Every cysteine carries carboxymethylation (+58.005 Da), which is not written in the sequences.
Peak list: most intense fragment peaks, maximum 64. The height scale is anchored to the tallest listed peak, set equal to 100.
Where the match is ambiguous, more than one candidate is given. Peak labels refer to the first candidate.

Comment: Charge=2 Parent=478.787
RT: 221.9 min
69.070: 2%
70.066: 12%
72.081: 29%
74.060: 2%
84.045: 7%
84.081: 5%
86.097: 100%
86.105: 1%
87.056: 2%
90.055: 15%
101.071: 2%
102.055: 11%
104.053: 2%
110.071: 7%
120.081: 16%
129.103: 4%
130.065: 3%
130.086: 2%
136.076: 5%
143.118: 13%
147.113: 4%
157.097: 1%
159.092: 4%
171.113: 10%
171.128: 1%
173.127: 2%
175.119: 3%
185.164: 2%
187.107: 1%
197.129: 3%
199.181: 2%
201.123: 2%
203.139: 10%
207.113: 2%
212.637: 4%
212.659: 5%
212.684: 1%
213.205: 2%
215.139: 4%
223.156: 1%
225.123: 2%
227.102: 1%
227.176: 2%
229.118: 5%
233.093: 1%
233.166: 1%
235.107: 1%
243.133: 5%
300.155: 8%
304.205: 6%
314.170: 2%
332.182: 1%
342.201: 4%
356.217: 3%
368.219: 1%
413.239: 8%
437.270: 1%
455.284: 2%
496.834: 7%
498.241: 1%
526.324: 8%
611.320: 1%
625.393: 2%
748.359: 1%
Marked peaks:
  72.081 Imm-V
  84.045 Imm-E-H2O
  86.097 Imm-L/I
  90.055 y1
  102.055 Imm-E
  143.118 a2
  171.113 b2
  199.181 int(LL-CO)
  201.123 int(VE-CO)
  203.139 y2
  215.139 int(EL-CO)
  225.123 int(EL-H2O)
  227.176 int(LL)
  229.118 int(VE)
  243.133 int(EL)
  300.155 b3
  314.170 y3-H2O
  332.182 y3
  342.201 int(VEL)
  356.217 int(ELL)
  413.239 b4
  455.284 int(VELL)
  526.324 b5
  625.393 b6
Top hit: AVELLVELA
Certainty: almost certain
Matched intensity: 67%; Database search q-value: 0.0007; Measured neutral mass: 955.559 Da; Specificity: one end was not made by the enzyme

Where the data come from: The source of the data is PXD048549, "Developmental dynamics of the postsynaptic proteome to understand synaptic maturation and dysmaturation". Species in the dataset: Callithrix jacchus and Mus musculus. Postsynaptic density purified by differential and sucrose gradient centrifugation; reduction, carboxymethylation, desalting, trypsin digestion; nano-LC C18 250 min gradient on Q Exactive HF-X, positive mode, top-10 data-dependent acquisition, label-free quantification. Conditions of this sample: health: normal; time: adult; extract: postsynaptic density fraction. Digested with trypsin. Recorded with HCD fragmentation (instrument: Q Exactive HF-X).